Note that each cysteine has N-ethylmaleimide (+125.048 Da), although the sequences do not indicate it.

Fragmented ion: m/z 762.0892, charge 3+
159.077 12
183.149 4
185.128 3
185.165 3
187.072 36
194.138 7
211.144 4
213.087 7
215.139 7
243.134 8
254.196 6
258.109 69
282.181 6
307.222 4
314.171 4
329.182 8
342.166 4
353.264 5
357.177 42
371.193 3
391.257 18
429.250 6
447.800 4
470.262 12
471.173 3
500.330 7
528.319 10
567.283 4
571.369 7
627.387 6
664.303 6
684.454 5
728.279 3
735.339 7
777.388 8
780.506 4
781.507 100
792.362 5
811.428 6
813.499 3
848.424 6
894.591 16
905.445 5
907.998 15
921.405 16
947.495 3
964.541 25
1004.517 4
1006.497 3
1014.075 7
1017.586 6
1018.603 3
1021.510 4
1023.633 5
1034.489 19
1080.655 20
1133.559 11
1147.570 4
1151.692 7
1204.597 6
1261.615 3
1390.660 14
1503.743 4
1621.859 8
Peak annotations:
159.077	a2
183.149	int. LP-28
185.128	int. LA
187.072	b2
194.138	int. GK(+8)
211.144	int. LP
213.087	int. PD
215.139	int. EL-28
243.134	int. EL
254.196	y2
258.109	b3
282.181	int. PLA
307.222	int. IGK(+8)
329.182	a4
353.264	y3
357.177	b4
371.193	int. AGEL
391.257	y7(2+)
429.250	int. PLAF
447.800	y8(2+)
470.262	b5
471.173	int. PDEE
500.330	y4
528.319	int. PLAFV
567.283	b11(2+)
571.369	y5
627.387	int. PLAFVV
684.454	y6
781.507	y7
811.428	y15(2+)
894.591	y8
907.998	y17(2+)
964.541	y18(2+)
1004.517	b10
1014.075	y19(2+)
1023.633	y9
1080.655	y10
1133.559	b11
1151.692	y11
1204.597	b12
1261.615	b13
1390.660	b14
1503.743	b15
1621.859	y15
Plausible peptides:
* DAAVIGK(+8)PDEEAGELPLAFVVK(+8)	confident, 99%
Modifications: a heavy SILAC label on K7 and a heavy SILAC label on K22; Chemical formula: C91[13C]12H166N20[15N]4O33; Calculated mass: 2283.2333 Da; Bond coverage: 16 of 21; Protein match: Luciferin 4-monooxygenase (Dmel\CG6178, Q9VCC6); Protein's organism: Drosophila melanogaster; Residues the ladder does not order: D1-A2, G6-K7, P8-E10, V21-K22

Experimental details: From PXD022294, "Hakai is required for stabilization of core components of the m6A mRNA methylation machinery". Organism of origin: Drosophila melanogaster. Recorded for this sample: strain: S2R+; material: cells; silac mix: Hakai knockdown (heavy) vs lacZ control knockdown (light), forward. Proteolysis: trypsin. The measurements used Q Exactive Plus as the mass spectrometer and HCD for fragmentation.